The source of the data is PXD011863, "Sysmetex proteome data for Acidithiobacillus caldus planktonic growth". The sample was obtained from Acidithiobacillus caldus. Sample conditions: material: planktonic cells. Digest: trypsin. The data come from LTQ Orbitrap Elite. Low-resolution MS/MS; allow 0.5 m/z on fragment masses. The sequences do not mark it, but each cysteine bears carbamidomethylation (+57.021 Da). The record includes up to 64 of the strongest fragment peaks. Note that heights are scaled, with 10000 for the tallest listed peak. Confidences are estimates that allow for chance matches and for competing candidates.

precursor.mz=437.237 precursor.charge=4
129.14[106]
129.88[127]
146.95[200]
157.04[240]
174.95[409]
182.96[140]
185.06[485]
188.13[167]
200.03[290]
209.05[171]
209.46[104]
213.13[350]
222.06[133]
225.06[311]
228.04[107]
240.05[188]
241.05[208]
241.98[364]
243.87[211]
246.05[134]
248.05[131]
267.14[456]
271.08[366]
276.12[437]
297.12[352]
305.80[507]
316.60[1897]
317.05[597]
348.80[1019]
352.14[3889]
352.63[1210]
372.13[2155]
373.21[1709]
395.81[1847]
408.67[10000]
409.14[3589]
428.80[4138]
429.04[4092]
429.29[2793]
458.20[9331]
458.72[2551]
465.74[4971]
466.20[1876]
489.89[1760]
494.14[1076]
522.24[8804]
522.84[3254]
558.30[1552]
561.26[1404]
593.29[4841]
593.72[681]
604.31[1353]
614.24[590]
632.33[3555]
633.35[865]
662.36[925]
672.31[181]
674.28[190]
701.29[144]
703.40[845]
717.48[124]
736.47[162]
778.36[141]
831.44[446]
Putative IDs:
* KSTPFAAQVAAENAGRK | 99%
Formula: C75H124N24O24; Intensity explained: 57%; Backbone bonds with an ion: 5 of 16; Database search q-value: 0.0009; Measured neutral mass: 1744.919 Da
Labelled peaks: y8++ at 408.67, y9++ at 458.20, y10++ at 522.24, b9++ at 465.74, y12++ at 593.29, b7++ at 352.14, b6 at 632.33, b6++ at 316.60, y11++ at 558.30, b5 at 561.26, a6 at 604.31, y10+++ at 348.80, b6 isotope at 633.35, b7 at 703.40, b6-H2O at 614.24, b8 at 831.44